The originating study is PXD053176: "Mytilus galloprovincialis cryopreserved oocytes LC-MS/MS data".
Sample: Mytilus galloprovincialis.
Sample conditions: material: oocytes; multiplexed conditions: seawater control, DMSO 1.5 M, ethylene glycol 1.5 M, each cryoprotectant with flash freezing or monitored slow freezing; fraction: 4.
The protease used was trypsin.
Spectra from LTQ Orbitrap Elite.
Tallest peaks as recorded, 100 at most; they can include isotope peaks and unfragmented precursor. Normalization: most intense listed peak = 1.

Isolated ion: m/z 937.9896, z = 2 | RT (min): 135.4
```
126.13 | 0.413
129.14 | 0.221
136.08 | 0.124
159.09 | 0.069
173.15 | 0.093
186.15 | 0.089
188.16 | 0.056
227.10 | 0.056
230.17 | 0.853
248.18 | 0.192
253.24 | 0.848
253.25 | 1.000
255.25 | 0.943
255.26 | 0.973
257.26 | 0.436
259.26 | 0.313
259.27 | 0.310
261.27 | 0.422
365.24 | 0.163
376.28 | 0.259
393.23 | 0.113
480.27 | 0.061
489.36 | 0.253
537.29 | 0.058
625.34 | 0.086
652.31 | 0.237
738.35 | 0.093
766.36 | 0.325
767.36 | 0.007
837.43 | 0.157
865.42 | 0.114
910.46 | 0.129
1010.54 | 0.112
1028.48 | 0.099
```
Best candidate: (+229.16)-YSGDGGVYGWDIK(+229.16) 99%
Error: +1.6 ppm | Backbone bonds with an ion: 9 of 12 | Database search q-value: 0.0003 | Order taken from the database: G9-D11
Explained peaks: 126.13 is reporter ion, 129.14 is reporter ion, 136.08 is imm Y, 159.09 is imm W, 230.17 is intact tag, 365.24 is a1, 376.28 is y1, 393.23 is b1, 480.27 is b2, 489.36 is y2, 537.29 is b3, 652.31 is b4, 766.36 is b6, 767.36 is b6 iso1, 837.43 is a7, 865.42 is b7, 1010.54 is y6, 1028.48 is b8